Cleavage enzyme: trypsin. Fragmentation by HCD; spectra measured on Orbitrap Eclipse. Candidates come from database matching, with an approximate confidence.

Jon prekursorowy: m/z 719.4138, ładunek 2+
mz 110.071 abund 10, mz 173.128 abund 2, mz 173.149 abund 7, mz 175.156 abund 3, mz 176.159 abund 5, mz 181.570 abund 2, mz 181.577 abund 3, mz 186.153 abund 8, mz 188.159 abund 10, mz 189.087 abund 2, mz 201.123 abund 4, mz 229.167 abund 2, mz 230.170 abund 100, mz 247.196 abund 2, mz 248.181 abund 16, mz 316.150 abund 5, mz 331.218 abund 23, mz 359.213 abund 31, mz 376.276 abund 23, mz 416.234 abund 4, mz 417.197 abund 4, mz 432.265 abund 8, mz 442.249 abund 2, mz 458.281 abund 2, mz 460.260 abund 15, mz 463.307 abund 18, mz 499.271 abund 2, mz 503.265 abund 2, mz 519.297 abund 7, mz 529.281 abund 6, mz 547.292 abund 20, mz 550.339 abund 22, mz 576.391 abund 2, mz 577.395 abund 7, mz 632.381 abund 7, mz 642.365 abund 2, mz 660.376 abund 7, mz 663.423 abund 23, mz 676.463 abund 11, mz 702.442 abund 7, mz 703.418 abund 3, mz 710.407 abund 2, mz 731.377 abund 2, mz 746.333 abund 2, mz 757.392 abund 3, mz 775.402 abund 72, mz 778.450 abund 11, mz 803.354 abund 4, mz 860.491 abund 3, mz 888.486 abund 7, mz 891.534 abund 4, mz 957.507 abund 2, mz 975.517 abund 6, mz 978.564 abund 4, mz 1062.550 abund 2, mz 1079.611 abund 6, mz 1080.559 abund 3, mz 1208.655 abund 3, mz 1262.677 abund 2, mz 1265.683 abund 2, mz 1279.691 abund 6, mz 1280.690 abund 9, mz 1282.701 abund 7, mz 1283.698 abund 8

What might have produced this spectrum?
[TMT6plex]-ETSLDISSK[TMT6plex]
Probability: 99%
Not ruled out: -

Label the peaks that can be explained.
376.276 → y(1)
463.307 → y(2)
550.339 → y(3)
663.423 → y(4)
778.450 → y(5)
891.534 → y(6)
978.564 → y(7)
1079.611 → y(8)
359.213 → b(1)
460.260 → b(2)
547.292 → b(3)
660.376 → b(4)
775.402 → b(5)
888.486 → b(6)
975.517 → b(7)
1062.550 → b(8)
442.249 → b(2)-18
529.281 → b(3)-18
642.365 → b(4)-18
757.392 → b(5)-18
957.507 → b(7)-18
331.218 → a(1)
432.265 → a(2)
519.297 → a(3)
632.381 → a(4)
860.491 → a(6)
710.407 → precursor-18(2+)
173.128 → int. SL-28
189.087 → int. TS
201.123 → int. SL
316.150 → int. SLD
417.197 → int. TSLD
230.170 → tag ion